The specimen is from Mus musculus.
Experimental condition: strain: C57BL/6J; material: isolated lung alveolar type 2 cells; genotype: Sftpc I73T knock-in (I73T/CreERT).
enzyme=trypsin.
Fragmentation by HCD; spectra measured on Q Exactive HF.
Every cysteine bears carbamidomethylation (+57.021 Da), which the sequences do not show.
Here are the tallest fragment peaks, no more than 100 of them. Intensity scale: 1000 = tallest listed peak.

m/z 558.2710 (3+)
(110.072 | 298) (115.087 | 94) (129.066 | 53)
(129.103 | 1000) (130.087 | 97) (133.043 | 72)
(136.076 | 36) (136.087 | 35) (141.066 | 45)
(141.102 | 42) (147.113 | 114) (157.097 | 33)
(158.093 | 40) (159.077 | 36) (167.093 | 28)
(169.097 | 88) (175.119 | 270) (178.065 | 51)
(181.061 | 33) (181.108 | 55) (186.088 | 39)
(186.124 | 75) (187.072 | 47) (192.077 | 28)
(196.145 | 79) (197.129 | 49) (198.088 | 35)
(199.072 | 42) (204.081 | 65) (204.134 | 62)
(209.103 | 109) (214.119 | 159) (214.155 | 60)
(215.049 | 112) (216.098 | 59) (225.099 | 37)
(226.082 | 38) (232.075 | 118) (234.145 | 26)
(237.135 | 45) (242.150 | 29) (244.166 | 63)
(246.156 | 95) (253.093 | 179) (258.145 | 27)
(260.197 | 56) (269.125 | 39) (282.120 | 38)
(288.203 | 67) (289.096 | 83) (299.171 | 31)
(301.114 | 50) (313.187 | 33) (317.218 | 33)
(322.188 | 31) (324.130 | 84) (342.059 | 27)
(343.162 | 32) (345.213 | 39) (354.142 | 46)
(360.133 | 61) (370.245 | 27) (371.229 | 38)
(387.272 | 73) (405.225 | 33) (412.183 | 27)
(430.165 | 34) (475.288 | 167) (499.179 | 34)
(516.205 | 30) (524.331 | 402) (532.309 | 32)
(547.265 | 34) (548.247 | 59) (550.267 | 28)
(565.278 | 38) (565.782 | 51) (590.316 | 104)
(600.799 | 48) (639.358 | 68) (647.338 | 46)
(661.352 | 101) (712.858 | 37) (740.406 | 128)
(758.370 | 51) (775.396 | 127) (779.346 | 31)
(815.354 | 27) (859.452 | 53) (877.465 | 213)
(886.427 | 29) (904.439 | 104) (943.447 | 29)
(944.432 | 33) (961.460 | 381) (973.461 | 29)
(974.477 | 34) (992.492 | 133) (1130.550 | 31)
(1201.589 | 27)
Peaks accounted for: 175.119 y1, 288.203 y2, 387.272 y3, 524.331 y4, 639.358 y5, 740.406 y6, 877.465 y7, 992.492 y8, 565.278 y9(2+), 600.799 y10(2+), 232.075 b2, 360.133 b3, 158.093 y1-17, 370.245 y3-17, 859.452 y7-18, 974.477 y8-18, 712.858 y12-17(2+), 204.081 a2, 313.187 int(QIA), 322.188 int(IAH), 324.130 int(AHD), 354.142 int(DHT), 110.072 immonium H, 133.043 immonium C(cam), 565.782 y9(2+)+i
Ranked matches: {"ACQIAHDHTDHVIR": "near certain"}
PTMs: only the fixed ones
Molecular formula: C69H109N25O22S
Calculated mass: 1671.7900 Da
Intensity explained: 31%
Protein: Cytochrome P450 4B1 (Cyp4b1, Q64462)
Location: 249-262
Observed mass: 1671.791 Da
Order not fixed by the main ion series: A1-C2